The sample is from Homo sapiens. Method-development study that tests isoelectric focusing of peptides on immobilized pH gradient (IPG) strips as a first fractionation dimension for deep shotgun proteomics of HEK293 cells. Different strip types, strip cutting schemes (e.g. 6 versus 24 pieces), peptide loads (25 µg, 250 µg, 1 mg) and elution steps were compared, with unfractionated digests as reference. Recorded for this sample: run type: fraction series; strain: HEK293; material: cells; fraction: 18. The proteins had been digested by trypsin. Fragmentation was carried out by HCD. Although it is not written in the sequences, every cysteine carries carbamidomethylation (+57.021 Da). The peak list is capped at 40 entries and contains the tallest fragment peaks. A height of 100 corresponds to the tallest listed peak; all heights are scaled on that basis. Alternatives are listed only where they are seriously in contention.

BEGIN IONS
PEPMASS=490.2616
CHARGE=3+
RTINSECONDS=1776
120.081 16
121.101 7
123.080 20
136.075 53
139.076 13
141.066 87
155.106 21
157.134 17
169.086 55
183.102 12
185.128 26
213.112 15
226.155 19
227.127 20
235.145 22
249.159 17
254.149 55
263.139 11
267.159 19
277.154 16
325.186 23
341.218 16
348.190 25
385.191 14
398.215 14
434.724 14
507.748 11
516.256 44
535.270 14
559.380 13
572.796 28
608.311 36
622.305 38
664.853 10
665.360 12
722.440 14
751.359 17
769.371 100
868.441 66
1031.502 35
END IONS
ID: (+43.01)-PLALYVFSHNHK
Posterior probability: 99%
Mods: carbamylation on the N-terminus | Calculated mass: 1467.7623 Da | Share of listed intensity explained: 79% | Backbone bonds with an ion: 9 of 11 | Source protein: Aldehyde dehydrogenase family 3 member A2 (ALDH3A2, P51648) | Residues: 358-369 | Species: Homo sapiens | Observed mass: 1467.763 Da
Peak annotations:
120.081	imm(F)
136.075	imm(Y)
141.066	b1
157.134	internal LA-CO
185.128	internal LA
226.155	a2
235.145	internal YV-CO
249.159	internal LY-CO
254.149	b2
263.139	internal YV
277.154	internal LY
325.186	b3
348.190	internal ALY
385.191	y6^2+
398.215	y3
434.724	y7^2+
507.748	y8-NH3^2+
516.256	y8^2+
535.270	y4
572.796	y9^2+
608.311	y10^2+
622.305	y5
664.853	y11^2+
665.360	y11^2+ iso1
751.359	y6-H2O
769.371	y6
868.441	y7
1031.502	y8